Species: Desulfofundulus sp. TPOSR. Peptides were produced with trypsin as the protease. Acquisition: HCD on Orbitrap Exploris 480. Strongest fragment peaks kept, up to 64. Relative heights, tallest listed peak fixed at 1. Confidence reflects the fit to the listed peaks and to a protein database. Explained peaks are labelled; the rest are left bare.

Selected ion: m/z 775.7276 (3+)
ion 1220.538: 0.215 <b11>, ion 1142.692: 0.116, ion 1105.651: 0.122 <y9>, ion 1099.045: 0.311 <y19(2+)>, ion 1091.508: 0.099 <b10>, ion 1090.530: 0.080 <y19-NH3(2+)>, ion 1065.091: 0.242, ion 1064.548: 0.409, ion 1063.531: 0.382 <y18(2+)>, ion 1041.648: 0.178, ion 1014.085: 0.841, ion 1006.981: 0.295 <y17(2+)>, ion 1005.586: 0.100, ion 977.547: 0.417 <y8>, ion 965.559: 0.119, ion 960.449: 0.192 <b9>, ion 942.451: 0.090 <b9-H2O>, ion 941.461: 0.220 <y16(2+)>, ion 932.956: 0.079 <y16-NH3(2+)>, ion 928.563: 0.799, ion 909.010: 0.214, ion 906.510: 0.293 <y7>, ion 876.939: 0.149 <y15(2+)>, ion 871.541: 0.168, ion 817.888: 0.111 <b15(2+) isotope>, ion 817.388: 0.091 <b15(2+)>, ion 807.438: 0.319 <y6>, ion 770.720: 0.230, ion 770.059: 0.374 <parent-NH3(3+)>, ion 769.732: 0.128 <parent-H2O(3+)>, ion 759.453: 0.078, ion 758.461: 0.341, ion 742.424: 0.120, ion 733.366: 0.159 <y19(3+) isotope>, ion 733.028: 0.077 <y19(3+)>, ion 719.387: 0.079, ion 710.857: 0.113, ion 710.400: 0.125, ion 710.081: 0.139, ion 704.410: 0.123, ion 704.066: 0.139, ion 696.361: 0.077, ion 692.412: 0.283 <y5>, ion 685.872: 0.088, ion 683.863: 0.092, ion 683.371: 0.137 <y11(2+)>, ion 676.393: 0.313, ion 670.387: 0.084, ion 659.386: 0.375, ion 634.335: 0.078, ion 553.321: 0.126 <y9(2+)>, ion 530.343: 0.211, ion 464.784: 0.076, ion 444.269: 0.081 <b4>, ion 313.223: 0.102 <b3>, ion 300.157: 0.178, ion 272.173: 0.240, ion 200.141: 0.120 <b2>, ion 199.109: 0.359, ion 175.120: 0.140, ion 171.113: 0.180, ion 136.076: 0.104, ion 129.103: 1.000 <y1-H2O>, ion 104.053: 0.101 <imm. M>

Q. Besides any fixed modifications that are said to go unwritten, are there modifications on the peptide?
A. No, none to report.

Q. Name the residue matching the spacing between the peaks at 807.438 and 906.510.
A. That is a gap of 99.072, so it matches valine (V) (residue mass 99.068).

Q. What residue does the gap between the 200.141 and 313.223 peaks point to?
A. Subtraction gives 113.082, which matches the residue mass of leucine or isoleucine (L/I) (113.084).

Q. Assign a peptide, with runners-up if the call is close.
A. KALMETNGDMEKAVDFLREK
How sure: 99%
Lower-ranked matches: none